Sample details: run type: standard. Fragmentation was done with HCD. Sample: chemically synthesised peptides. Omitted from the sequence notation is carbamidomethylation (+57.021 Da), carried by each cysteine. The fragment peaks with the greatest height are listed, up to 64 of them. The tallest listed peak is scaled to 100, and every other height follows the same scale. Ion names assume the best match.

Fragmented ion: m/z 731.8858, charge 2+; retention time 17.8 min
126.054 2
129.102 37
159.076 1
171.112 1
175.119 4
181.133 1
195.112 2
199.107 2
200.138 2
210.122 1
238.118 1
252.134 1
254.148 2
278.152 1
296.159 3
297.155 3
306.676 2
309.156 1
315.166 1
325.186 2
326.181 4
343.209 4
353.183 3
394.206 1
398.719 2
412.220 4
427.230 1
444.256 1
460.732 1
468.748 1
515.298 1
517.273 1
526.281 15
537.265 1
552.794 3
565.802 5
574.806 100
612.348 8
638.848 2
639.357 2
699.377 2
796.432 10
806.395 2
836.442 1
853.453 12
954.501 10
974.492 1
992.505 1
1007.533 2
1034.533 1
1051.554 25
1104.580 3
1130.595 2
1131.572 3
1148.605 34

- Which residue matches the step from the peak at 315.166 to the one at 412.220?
  Gap of 97.054 observed, consistent with residue mass 97.053 for proline (P).

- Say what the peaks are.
  y12^2+ (574.806), y12 (1148.605), y11 (1051.554), y11^2+ (526.281), y9 (853.453), y10 (954.501), y8 (796.432), y6 (612.348), y12-H2O^2+ (565.802), y1 (175.119), b4 (412.220), y3 (343.209), y3-NH3 (326.181), y12-NH3 (1131.572), PPTG internal (353.183), PPT internal (296.159), b3-H2O (297.155), AK internal (200.138), PT internal (199.107), y7 (699.377), y12-H2O (1130.595), PP internal (195.112), y8^2+ (398.719), y13^2+ (638.848), a2 (159.076), PT-CO internal (171.112), y5 (515.298), y11-H2O^2+ (517.273), y11-NH3 (1034.533), PPT-H2O internal (278.152), y10-H2O^2+ (468.748), PPTGPS internal (537.265), y9^2+ (427.230), b3 (315.166), y4 (444.256), b4-H2O (394.206)

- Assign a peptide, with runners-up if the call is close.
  {"DAKPPTGPSPATPAR": "secure"}

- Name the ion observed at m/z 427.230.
  Ion y9^2+ is the peak at m/z 427.230: the last 9 residues (GPSPATPAR), charge 2+.